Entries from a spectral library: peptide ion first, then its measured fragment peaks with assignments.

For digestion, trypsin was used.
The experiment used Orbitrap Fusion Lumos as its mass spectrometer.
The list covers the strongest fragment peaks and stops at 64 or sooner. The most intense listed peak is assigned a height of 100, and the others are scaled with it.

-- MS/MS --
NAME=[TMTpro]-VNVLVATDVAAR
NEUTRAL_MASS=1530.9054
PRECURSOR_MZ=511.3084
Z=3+
171.113 (4) internal VA
175.118 (9) y1
185.165 (3)
217.081 (2) internal TD
218.002 (2)
226.817 (29)
226.833 (9)
229.128 (3) y2-NH3
230.170 (3)
246.156 (4) y2
252.659 (2)
259.667 (2)
288.118 (4) internal ATD
300.166 (4) y3-NH3
305.214 (4) cleaved tag
309.201 (5)
317.192 (5) y3
337.709 (3)
343.185 (4) y7-H2O²⁺
365.744 (4)
376.253 (2)
387.187 (4) internal VATD
388.287 (2)
404.282 (14) b1
416.261 (32) y4
422.756 (2)
430.774 (2)
434.212 (2)
445.774 (2)
451.319 (5)
458.224 (3)
497.293 (2)
504.309 (4)
508.342 (6)
517.321 (4)
518.325 (84) b2
531.288 (17) y5
589.398 (24) a3
603.375 (4)
616.392 (6)
617.393 (100) b3
632.334 (29) y6
674.415 (6)
685.362 (6) y7-H2O
703.372 (55) y7
730.477 (35) b4
745.302 (3)
784.429 (4) y8-H2O
787.494 (3)
802.440 (46) y8
915.529 (4) y9
931.823 (2)
1156.144 (2)
Confidence: very strong, 99%

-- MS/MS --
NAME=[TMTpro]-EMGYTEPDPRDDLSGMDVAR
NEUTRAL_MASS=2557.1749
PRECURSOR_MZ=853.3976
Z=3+
175.119 (6) y1
226.818 (8)
226.833 (1)
229.129 (2) y2-NH3
230.170 (1)
254.160 (2) internal PR
345.224 (13) y3
369.187 (1) internal DPR
434.257 (6) b1
451.320 (1)
452.284 (1)
467.188 (1)
484.215 (6) internal DPRD
494.212 (2)
565.298 (2) b2
567.310 (4)
609.281 (2) y11-NH3²⁺
622.317 (2) b3
642.332 (1)
648.312 (1) y6
657.316 (3) y12-H2O²⁺
657.811 (6) y12-NH3²⁺
666.321 (100) y12²⁺
735.345 (2) y7
742.442 (1)
757.389 (2) a4
772.361 (2) y14²⁺
785.380 (4) b4
848.427 (8) y8
886.429 (3) b5
963.453 (3) y9
964.475 (1)
987.414 (11)
997.463 (1)
1015.471 (7) b6
1072.432 (1)
1078.480 (4) y10
1107.988 (2)
1139.629 (3)
1157.521 (2)
1175.540 (2)
1193.532 (1)
1199.522 (1)
1201.530 (4)
1227.551 (19) b8
1314.618 (2) y12-NH3
1331.634 (4) y12
1544.790 (1)
1545.807 (2)
1551.820 (1)
Confidence: very strong, 99%